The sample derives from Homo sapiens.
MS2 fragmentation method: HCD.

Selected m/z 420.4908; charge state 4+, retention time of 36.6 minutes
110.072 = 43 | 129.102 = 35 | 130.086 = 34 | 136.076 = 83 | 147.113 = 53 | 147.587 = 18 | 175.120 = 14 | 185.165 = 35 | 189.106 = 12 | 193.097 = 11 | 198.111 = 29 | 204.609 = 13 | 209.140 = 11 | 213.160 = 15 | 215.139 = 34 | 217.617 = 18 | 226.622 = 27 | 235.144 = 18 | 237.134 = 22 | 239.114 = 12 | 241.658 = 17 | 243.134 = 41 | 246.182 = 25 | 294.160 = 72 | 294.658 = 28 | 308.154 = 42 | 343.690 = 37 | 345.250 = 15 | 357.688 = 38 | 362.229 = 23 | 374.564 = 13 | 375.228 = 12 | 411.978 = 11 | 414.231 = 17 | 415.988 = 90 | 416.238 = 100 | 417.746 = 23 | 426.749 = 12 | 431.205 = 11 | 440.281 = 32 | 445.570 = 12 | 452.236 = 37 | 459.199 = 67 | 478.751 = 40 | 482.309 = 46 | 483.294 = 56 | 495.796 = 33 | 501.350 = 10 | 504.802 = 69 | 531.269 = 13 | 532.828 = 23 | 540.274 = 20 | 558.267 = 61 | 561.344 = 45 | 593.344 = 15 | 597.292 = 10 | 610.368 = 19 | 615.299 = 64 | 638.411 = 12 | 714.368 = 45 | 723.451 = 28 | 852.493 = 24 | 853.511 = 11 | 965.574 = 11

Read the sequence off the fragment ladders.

Neutral precursor mass: 1677.934 Da, from m/z 420.4908 at charge 4+.

y ladder, read from the C-terminal end, beginning with water plus a proton (19.018):
y1 147.113: +128.095 = K
y2 246.182: +99.069 = V
y3 345.250: +99.068 = V
y4 482.309: +137.059 = H
y5 610.368: +128.059 = Q
y6 723.451: +113.083 = L/I
y7 852.493: +129.042 = E
y8 965.574: +113.081 = L/I
Between the last y ion and the whole peptide (MH+): 713.37 = a gap of unknown composition

b series (read from the N-terminus; start 1.007, a proton):
b? 452.236: +451.229 = a gap of unknown composition
b? 615.299: +163.063 = Y
b? 714.368: +99.069 = V

That gives [451.229]YVLELQHVVK; these steps do not settle the rest. I and L are not distinguished.

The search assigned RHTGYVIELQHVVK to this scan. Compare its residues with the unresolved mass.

The gap of 451.229 is RHTG, calculated 451.229.
The whole peptide comes to 1677.931 Da, against 1677.934 measured.

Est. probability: 0.99
Fragment ions:
p-NH3++++	416.238
p-H2O++++	415.988
imm. Y	136.076
int. HTGY	459.199
b5	615.299
y8++	483.294
y1	147.113
y4	482.309
b6	714.368
imm. H	110.072
b5++	308.154
int. IE	243.134
b8++	478.751
b6++	357.688
b4	452.236
y1-H2O	129.102
int. VI-CO	185.165
y1-NH3	130.086
int. IE-CO	215.139
b3++	198.111
y6	723.451
b4++	226.622
y2	246.182
y7	852.493
y6++	362.229
y7-H2O++	417.746
y9++	532.828
int. HV	237.134
y5	610.368
b4-H2O++	217.617
b2++	147.587
b7++	414.231
y4++	241.658
y3	345.250
int. VI	213.160
y5-NH3	593.344
y7++	426.749
int. HT	239.114
b11+++	445.570
b3-H2O++	189.106
y8	965.574
int. HV-CO	209.140
b5-H2O	597.292